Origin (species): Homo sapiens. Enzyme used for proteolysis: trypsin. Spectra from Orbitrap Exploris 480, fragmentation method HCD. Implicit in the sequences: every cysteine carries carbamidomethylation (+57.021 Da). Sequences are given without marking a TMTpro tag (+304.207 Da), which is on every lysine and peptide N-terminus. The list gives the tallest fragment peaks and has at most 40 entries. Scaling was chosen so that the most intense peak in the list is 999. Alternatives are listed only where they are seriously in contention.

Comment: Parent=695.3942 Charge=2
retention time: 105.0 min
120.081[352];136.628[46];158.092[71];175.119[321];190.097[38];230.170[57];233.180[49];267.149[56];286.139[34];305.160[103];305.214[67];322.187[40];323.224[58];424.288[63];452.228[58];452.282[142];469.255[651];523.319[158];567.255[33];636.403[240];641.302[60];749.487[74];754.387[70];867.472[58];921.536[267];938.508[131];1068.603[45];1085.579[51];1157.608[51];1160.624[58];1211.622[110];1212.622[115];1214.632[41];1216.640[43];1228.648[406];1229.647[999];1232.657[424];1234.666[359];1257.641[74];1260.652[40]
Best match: FALLGDFFR, probability 99%
Elemental formula: C62[13C]7H101N13[15N]2O15
Bonds covered: 7 of 8
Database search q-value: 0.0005
Source protein: Cathelicidin antimicrobial peptide (CAMP, P49913)
Position in protein: 132-140
Species: Homo sapiens
Labelled peaks: 120.081 = imm F, 158.092 = y1-NH3, 175.119 = y1, 286.139 = int LGD, 305.160 = y2-NH3, 305.214 = cleaved tag, 322.187 = y2, 424.288 = a1, 452.228 = y3-NH3, 452.282 = b1, 469.255 = y3, 523.319 = b2, 567.255 = y4-NH3, 636.403 = b3, 641.302 = y5, 749.487 = b4, 754.387 = y6, 867.472 = y7, 921.536 = b6, 938.508 = y8, 1068.603 = b7